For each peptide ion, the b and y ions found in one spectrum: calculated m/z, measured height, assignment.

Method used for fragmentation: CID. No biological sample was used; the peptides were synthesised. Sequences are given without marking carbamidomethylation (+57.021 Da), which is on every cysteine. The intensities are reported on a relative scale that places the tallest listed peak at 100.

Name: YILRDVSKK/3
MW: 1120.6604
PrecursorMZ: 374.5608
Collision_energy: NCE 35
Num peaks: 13
147.113 3 y_1
231.158 5 y_4^2
273.674 2 b_4^2
277.155 15 b_2
331.187 1 b_5^2
362.240 6 y_3
366.722 8 y_6^2
423.264 100 y_7^2
424.237 46 b_7^2
461.308 1 y_4
479.806 23 y_8^2
488.285 3 b_8^2
661.367 2 b_5

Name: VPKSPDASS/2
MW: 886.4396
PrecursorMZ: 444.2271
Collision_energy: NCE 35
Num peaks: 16
193.082 4 y_2
197.128 4 b_2
312.671 2 b_6^2
325.223 2 b_3
348.190 3 b_7^2
391.706 27 b_8^2
394.693 100 y_8^2
412.255 4 b_4
476.199 1 y_5
509.308 1 b_5
563.231 3 y_6
624.335 2 b_6
691.326 16 y_7
695.372 8 b_7
782.404 5 b_8
788.378 16 y_8

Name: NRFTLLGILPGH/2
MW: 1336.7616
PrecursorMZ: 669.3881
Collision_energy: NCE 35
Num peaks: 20
213.098 7 y_2
310.151 37 y_3
373.221 1 b_6^2
423.235 21 y_4
458.274 2 b_8^2
514.816 2 b_9^2
534.316 2 y_10^2
536.319 2 y_5
563.343 16 b_10^2
591.853 2 b_11^2
593.341 9 y_6
612.367 3 y_11^2
632.352 6 b_5
706.425 4 y_7
745.436 9 b_6
802.457 2 b_7
915.541 34 b_8
1028.625 100 b_9
1125.678 12 b_10
1182.699 10 b_11

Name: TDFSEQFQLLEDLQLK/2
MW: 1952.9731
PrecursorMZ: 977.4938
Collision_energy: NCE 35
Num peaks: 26
364.150 5 b_3
388.255 13 y_3
451.182 3 b_4
501.340 22 y_4
580.225 9 b_5
616.366 55 y_5
708.284 19 b_6
745.409 100 y_6
795.922 3 y_13^2
855.352 30 b_7
858.493 99 y_7
869.457 28 y_14^2
971.577 7 y_8
983.411 3 b_8
1096.495 45 b_9
1099.636 73 y_9
1209.579 50 b_10
1246.704 82 y_10
1338.621 33 b_11
1374.763 45 y_11
1453.648 15 b_12
1503.805 18 y_12
1566.732 23 b_13
1590.837 13 y_13
1694.791 17 b_14
1807.875 16 b_15

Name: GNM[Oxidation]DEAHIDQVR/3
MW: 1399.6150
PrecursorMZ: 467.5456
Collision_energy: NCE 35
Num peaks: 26
172.072 7 b_2
175.119 7 y_1
201.627 5 y_3^2
259.140 1 y_4^2
274.187 3 y_2
315.682 4 y_5^2
319.107 5 b_3
384.212 9 y_6^2
386.140 17 b_7^2
402.246 7 y_3
419.730 51 y_7^2
434.134 25 b_4
442.682 24 b_8^2
484.251 20 y_8^2
500.195 3 b_9^2
517.273 11 y_4
541.765 67 y_9^2
563.177 4 b_5
564.225 5 b_10^2
613.759 1 b_11^2
615.283 100 y_10^2
630.357 9 y_5
634.214 3 b_6
672.304 3 y_11^2
771.273 7 b_7
838.453 3 y_7

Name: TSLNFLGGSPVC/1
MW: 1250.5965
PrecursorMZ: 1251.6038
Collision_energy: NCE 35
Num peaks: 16
375.170 31 y_3
416.214 4 b_4
462.202 4 y_4
519.223 2 y_5
563.282 1 b_5
576.245 47 y_6
676.366 15 b_6
689.329 39 y_7
733.388 8 b_7
790.409 8 b_8
836.397 11 y_8
877.441 91 b_9
950.440 22 y_9
1063.524 21 y_10
1073.563 100 b_11
1150.556 2 y_11

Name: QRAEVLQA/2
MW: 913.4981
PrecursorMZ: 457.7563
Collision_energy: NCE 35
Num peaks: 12
218.114 7 y_2
285.167 1 b_2
331.198 6 y_3
349.203 11 b_6^2
356.204 2 b_3
393.727 1 y_7^2
413.233 100 b_7^2
430.266 4 y_4
485.247 3 b_4
584.315 12 b_5
697.399 18 b_6
786.447 6 y_7

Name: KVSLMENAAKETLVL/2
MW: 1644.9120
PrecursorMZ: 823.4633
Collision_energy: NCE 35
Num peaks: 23
428.287 2 b_4
472.747 3 b_9^2
559.327 5 b_5
601.316 3 b_11^2
651.840 7 b_12^2
688.370 7 b_6
702.440 4 y_6
708.382 45 b_13^2
709.882 10 y_13^2
757.916 100 b_14^2
759.416 2 y_14^2
773.477 3 y_7
802.413 4 b_7
873.450 7 b_8
944.487 14 b_9
958.557 3 y_9
1072.582 5 b_10
1087.599 4 y_10
1201.625 3 b_11
1218.640 2 y_11
1302.672 2 b_12
1415.756 2 b_13
1418.756 2 y_13